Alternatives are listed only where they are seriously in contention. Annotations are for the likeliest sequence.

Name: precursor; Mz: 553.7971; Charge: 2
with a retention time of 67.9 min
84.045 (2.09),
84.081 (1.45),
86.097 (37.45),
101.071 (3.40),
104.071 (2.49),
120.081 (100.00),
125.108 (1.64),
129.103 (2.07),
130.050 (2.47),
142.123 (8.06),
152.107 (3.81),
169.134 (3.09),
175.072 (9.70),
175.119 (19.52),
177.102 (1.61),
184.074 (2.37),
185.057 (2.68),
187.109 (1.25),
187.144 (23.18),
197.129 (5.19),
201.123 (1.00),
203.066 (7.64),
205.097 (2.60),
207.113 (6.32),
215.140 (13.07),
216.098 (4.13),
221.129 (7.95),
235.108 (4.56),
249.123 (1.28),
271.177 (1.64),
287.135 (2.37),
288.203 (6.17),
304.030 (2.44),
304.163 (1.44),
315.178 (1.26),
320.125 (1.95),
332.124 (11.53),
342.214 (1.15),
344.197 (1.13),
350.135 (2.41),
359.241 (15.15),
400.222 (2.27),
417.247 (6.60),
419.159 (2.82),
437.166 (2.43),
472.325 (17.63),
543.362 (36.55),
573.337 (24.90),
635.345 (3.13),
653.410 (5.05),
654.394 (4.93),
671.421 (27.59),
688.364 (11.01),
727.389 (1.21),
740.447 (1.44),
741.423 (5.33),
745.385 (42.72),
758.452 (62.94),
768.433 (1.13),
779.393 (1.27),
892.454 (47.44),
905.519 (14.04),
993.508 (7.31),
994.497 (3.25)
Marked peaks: {"immonium E-H2O": 84.045, "immonium L/I": 86.097, "immonium F": 120.081, "y(1)": 175.119, "internal FG-CO": 177.102, "a(2)": 187.144, "b(2)-H2O": 197.129, "internal FG": 205.097, "b(2)": 215.140, "internal TF-CO": 221.129, "internal TF": 249.123, "y(2)-NH3": 287.135, "y(2)": 304.163, "internal FGD": 320.125, "b(3)-H2O": 344.197, "y(3)-NH3": 400.222, "y(3)": 417.247, "y(5)": 573.337, "y(6)": 688.364, "y(7)": 745.385, "y(8)": 892.454, "y(9)": 993.508}
Sequences that fit:
  LTFGDGVLER 99%
Mods: none
Calculated monoisotopic mass: 1105.5768 Da
Precursor mass error: +2.6 ppm
Backbone bonds with an ion: 8 of 9
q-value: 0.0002
Protein match: Ubiquitin-associated and SH3 domain-containing protein B (UBASH3B, Q8TF42)
Position in protein: 340-349
Taxon: Homo sapiens
Neutral mass: 1105.580 Da
Order not shown by the fragments: G6-V7

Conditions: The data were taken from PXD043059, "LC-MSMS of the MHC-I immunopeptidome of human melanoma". Sample: Homo sapiens. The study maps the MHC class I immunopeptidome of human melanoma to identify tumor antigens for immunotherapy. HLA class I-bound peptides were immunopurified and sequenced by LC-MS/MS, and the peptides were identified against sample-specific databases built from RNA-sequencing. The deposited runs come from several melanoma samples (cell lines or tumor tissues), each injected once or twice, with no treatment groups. Recorded for this sample: extract: MHC class I immunoprecipitated peptides. Was there a digestion step? No, the peptides were measured without protease treatment. MS/MS acquired on orbitrap.